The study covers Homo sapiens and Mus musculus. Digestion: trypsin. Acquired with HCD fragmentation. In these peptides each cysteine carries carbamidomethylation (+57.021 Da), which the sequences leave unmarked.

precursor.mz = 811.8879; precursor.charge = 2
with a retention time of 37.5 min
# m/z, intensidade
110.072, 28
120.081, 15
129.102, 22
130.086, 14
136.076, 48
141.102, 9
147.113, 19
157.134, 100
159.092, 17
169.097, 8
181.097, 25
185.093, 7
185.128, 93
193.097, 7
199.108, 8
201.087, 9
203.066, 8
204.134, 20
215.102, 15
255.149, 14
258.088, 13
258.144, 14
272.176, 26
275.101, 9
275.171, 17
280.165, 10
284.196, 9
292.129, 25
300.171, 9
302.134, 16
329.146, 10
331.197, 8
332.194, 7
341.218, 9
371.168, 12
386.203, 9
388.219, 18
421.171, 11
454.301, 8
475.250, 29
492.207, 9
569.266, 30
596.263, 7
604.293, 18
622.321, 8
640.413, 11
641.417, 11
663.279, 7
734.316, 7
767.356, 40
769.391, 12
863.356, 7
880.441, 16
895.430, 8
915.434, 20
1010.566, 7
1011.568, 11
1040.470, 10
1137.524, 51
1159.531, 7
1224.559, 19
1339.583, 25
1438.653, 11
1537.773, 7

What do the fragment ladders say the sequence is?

At charge 2+, a precursor m/z of 811.8879 gives a neutral mass of 1621.761 Da.

Reading from the C-terminal end, the y series starts at water plus a proton (19.018):
y1 147.113: +128.095 = K
y2 275.171: +128.058 = Q
y4 475.250: +200.079 = a mass that would fit A + E
y5 604.293: +129.043 = E
y6 767.356: +163.063 = Y
y7 880.441: +113.085 = L/I
y8 1040.470: +160.029 = C(+57.02)
y9 1137.524: +97.054 = P
y10 1224.559: +87.035 = S
y11 1339.583: +115.024 = D
y12 1438.653: +99.070 = V
What is left from the last y ion to MH+: 184.12 = a mass that would fit A + L/I

b series, reading in from the N-terminus, initial value a proton (1.007):
b2 185.128: +184.121 = a mass that would fit A + L/I
b3 284.196: +99.068 = V

Combined: (184.121 Da)VDSPCLYE(200.079 Da)QK. These steps give only the mass of each gap. Mass does not tell L from I, so L stands for either.

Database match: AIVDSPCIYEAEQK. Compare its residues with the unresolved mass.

The gap of 184.121 is AI, calculated 184.121.
The gap of 200.079 is AE, calculated 200.080.
Calculated mass 1621.766 Da; observed 1621.761 Da.

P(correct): 0.99
Peaks accounted for: 147.113 is y1; 275.171 is y2; 475.250 is y4; 604.293 is y5; 767.356 is y6; 880.441 is y7; 1040.470 is y8; 1137.524 is y9; 569.266 is y9++; 1224.559 is y10; 1339.583 is y11; 1438.653 is y12; 185.128 is b2; 284.196 is b3; 129.102 is y1-H2O; 130.086 is y1-NH3; 258.144 is y2-NH3; 386.203 is y3-H2O; 157.134 is a2; 185.093 is internal-SP; 201.087 is internal-EA; 203.066 is internal-DS; 215.102 is internal-VD; 258.088 is internal-PC; 302.134 is internal-VDS; 329.146 is internal-AEQ; 663.279 is internal-PCIYE; 734.316 is internal-PCIYEA; 136.076 is imm Y